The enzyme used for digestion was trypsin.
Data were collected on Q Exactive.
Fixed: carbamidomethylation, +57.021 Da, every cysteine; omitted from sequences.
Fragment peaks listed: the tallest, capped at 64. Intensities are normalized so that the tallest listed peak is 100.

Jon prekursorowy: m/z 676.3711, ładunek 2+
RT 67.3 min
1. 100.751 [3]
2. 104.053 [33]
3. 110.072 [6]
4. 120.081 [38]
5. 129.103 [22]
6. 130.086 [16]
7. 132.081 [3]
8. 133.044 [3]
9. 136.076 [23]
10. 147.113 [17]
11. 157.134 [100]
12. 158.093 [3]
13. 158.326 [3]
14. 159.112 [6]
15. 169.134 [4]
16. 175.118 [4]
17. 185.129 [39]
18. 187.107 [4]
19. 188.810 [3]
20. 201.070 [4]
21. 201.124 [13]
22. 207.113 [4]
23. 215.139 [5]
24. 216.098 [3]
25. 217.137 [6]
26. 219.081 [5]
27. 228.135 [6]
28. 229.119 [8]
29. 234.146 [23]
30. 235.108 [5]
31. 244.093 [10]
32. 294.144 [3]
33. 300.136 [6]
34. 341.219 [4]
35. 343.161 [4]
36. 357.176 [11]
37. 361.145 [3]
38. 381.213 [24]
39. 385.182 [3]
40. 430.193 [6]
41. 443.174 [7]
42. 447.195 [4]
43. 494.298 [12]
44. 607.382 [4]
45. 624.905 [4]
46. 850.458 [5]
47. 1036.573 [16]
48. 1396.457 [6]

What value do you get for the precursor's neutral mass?
1350.728 Da. Working: subtract the proton mass 1.00728 from the m/z, then multiply by 2.

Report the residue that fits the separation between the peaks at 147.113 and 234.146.
Gap of 87.033 observed, consistent with residue mass 87.032 for serine (S).

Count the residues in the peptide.
It contains 12 residues.

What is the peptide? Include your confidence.
AIMSVENILFSK
ID confidence: 0.99

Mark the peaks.
y1 (147.113); y2 (234.146); y3 (381.213); y4 (494.298); y5 (607.382); y9 (1036.573); b2 (185.129); y1-H2O (129.103); y1-NH3 (130.086); a2 (157.134); internal-SV-CO (159.112); internal-SV (187.107); internal-MS-H2O (201.070); internal-VE-CO (201.124); internal-FS-CO (207.113); internal-EN-CO (216.098); internal-MS (219.081); internal-NI (228.135); internal-VE (229.119); internal-FS (235.108); internal-EN (244.093); internal-NIL (341.219); internal-VEN (343.161); internal-ENI (357.176); internal-SVEN (430.193); M immonium (104.053); F immonium (120.081)

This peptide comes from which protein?
HD domain-containing protein (FUT82_15730, A0A0B7H226, Treponema phagedenis), residues 223 to 234.

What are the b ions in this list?
b2.

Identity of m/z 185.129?
Identity of m/z 185.129: b2 - the first 2 residues (AI), charge 1+.